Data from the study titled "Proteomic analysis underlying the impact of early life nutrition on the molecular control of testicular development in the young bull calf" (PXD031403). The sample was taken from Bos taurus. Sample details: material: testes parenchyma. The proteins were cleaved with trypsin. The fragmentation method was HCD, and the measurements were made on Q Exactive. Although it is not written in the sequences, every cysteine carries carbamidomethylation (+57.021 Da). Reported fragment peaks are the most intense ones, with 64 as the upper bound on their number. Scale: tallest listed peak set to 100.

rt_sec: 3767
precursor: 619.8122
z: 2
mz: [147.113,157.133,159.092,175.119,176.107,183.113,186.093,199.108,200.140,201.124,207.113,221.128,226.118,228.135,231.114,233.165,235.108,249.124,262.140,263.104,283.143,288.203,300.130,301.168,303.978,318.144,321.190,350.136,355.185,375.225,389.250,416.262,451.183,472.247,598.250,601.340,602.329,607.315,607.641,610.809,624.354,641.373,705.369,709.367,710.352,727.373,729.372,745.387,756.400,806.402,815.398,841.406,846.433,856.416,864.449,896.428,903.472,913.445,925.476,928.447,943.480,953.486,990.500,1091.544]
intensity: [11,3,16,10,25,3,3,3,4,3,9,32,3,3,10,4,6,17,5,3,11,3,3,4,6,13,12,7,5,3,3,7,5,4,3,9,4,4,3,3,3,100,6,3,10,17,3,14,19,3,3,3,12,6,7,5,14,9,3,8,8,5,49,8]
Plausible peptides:
#1 FTSFDPQGALR (near certain, 99%)
Elemental formula: C56H83N15O17 | Calculated mass: 1237.6091 Da | Error: +0.6 ppm | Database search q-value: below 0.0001 | Observed mass: 1237.610 Da
Assignments: 175.12 [y1] | 207.11 [SF-CO internal] | 221.13 [a2] | 226.12 [PQ internal] | 231.11 [b2-H2O] | 235.11 [SF internal] | 249.12 [b2] | 263.10 [FD internal] | 288.20 [y2] | 318.14 [b3-H2O] | 321.19 [y6++] | 350.14 [SFD internal] | 416.26 [y4] | 451.18 [TSFD internal] | 598.25 [b5] | 610.81 [precursor-H2O++] | 641.37 [y6] | 756.40 [y7] | 903.47 [y8] | 990.50 [y9] | 1091.54 [y10]